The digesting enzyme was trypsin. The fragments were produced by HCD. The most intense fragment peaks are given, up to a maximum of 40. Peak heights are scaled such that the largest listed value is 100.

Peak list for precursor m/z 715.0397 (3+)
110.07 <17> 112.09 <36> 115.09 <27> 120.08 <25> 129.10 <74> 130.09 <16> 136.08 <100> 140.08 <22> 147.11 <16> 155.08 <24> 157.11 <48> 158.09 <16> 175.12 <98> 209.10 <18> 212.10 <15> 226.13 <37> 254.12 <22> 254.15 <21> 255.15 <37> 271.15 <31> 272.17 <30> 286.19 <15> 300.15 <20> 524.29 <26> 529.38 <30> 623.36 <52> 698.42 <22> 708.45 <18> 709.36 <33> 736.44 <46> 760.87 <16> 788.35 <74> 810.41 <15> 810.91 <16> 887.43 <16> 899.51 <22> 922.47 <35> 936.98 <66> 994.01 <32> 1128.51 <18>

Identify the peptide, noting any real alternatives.
RNPGVVIYVNSRPC(cam)C(cam)VPR
Assignment confidence: 99%
Competing matches: none found

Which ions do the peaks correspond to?
immonium Y: 136.08
y1: 175.12
y6: 788.35
y16++: 936.98
b6: 623.36
y1-H2O: 157.11
b7: 736.44
y2-NH3: 255.15
immonium R-NH3: 112.09
precursor-NH3+++: 709.36
y17++: 994.01
b2: 271.15
y2: 272.17
b5: 524.29
int. PG: 155.08
b8: 899.51
b2-NH3: 254.12
int. PGV: 254.15
y9-NH3: 1128.51
a7: 708.45
y13++ 13C: 810.91
y1-NH3: 158.09
y12++: 760.87
y13++: 810.41
int. NP: 212.10

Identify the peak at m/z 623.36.
The ion b6 gives the peak at m/z 623.36; it corresponds to the first 6 residues (RNPGVV), charge 1+.

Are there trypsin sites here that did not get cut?
Cleavage did not occur after R1; the total is 1.

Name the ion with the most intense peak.
m/z: 136.08 | Ion: immonium Y | Description: the immonium ion of tyrosine